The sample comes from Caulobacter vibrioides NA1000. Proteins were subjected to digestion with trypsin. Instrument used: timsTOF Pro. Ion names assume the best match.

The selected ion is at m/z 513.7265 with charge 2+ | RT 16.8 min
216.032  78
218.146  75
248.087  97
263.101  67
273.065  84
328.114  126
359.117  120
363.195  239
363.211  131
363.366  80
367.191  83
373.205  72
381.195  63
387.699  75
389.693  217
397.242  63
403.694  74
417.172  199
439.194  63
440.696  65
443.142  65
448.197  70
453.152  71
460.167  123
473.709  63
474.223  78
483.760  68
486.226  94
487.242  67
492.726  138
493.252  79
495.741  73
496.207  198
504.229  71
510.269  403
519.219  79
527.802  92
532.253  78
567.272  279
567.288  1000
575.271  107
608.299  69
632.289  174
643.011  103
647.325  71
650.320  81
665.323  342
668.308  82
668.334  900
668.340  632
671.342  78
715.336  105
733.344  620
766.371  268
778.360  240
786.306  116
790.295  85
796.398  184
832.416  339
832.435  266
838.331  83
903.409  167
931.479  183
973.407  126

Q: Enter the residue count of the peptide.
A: 9 amino acid residues.

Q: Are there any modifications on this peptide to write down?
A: Negative.

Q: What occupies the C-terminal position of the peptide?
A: R (arginine).

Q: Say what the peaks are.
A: y3 363.195, y4 510.269, y5 567.288, y6 668.334, y7 796.398, b3 359.117, b4 460.167, y6-H2O 650.320, y7-H2O 2+ 389.693, b4-NH3 443.142

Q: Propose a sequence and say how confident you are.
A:
- DDQTGFSTR | 0.99

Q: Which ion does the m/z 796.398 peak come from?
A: The identity of the m/z 796.398 peak is y7: the last 7 residues (QTGFSTR), charge 1+.